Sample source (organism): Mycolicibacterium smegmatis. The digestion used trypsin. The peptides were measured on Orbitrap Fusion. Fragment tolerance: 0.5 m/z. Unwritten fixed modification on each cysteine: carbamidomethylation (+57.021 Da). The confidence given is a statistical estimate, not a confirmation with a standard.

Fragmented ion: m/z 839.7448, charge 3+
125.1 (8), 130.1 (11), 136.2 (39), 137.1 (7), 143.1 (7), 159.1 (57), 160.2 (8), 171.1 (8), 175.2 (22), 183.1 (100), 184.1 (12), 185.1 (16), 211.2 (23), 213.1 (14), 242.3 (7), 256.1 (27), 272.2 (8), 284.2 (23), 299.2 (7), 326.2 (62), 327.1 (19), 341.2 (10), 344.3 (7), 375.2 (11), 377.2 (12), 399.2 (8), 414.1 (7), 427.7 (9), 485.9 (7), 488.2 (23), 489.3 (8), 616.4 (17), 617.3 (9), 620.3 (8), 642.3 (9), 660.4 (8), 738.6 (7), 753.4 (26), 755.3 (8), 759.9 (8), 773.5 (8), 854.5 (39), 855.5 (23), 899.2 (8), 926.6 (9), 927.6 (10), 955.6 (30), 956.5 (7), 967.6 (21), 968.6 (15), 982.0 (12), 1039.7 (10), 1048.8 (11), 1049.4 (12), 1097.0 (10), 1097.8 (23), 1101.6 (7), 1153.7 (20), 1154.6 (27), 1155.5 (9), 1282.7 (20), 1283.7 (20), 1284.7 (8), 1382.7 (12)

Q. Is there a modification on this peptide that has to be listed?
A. None.

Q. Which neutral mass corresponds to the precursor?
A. A neutral mass of 2516.213 Da follows from (m/z − 1.00728) × 3.

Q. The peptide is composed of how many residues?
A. 21 amino acid residues.

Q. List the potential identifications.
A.
#1 PIDPWGGSYYVEWLTHQLAER	99%

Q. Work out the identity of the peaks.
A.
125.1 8 n/a
130.1 11 n/a
136.2 39 imm(Y)
137.1 7 n/a
143.1 7 n/a
159.1 57 imm(W)
160.2 8 n/a
171.1 8 n/a
175.2 22 y1
183.1 100 a2
184.1 12 n/a
185.1 16 n/a
211.2 23 b2
213.1 14 n/a
242.3 7 n/a
256.1 27 n/a
272.2 8 n/a
284.2 23 n/a
299.2 7 n/a
326.2 62 b3
327.1 19 n/a
341.2 10 n/a
344.3 7 n/a
375.2 11 y3
377.2 12 y6++
399.2 8 n/a
414.1 7 n/a
427.7 9 n/a
485.9 7 n/a
488.2 23 y4
489.3 8 y4 13C
616.4 17 y5
617.3 9 n/a
620.3 8 n/a
642.3 9 y10++
660.4 8 n/a
738.6 7 n/a
753.4 26 y6
755.3 8 n/a
759.9 8 n/a
773.5 8 n/a
854.5 39 y7
855.5 23 y7 13C
899.2 8 n/a
926.6 9 y15++
927.6 10 n/a
955.6 30 n/a
956.5 7 n/a
967.6 21 y8
968.6 15 y8 13C
982.0 12 n/a
1039.7 10 n/a
1048.8 11 n/a
1049.4 12 n/a
1097.0 10 n/a
1097.8 23 n/a
1101.6 7 n/a
1153.7 20 y9
1154.6 27 n/a
1155.5 9 n/a
1282.7 20 y10
1283.7 20 y10 13C
1284.7 8 n/a
1382.7 12 n/a

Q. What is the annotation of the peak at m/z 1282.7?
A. m/z: 1282.7 | Ion: y10 | Description: the last 10 residues (EWLTHQLAER), charge 1+

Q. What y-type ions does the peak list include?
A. y1, y3, y4, y5, y6, y7, y8, y9, y10 and y15.